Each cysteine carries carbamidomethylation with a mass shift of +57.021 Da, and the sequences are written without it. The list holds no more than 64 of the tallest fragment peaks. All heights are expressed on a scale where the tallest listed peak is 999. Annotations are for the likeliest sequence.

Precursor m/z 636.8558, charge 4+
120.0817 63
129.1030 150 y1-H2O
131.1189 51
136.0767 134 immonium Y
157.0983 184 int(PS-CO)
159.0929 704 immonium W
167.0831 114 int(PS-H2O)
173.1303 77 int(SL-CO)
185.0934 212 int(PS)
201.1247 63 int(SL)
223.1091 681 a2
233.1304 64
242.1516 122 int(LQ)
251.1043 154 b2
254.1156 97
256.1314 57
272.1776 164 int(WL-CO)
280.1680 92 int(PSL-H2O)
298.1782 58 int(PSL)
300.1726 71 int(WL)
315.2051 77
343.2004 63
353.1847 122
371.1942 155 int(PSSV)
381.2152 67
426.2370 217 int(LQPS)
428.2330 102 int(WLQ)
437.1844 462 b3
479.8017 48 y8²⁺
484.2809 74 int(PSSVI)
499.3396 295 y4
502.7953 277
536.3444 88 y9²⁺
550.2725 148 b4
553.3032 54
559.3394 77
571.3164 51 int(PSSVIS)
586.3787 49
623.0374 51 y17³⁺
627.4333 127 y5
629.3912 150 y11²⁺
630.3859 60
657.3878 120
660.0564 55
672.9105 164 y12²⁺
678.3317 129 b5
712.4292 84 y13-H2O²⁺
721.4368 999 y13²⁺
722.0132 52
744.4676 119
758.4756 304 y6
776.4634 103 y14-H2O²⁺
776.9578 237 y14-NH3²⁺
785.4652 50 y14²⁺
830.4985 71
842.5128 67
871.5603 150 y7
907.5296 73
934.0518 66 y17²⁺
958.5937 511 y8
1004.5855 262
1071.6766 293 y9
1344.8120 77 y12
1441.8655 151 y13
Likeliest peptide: SYWLQPSLQPSSVISIMKPVRK
Est. probability: 0.99
Mods: none
Mass error: +0.3 ppm
Share of listed intensity explained: 81%
Cleavages seen: 14 of 21
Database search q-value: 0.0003
Precursor neutral mass: 2543.394 Da
Cleavage: one end was not made by the enzyme

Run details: Proteins were digested with trypsin. Fragmentation by HCD; spectra measured on Orbitrap Exploris 480.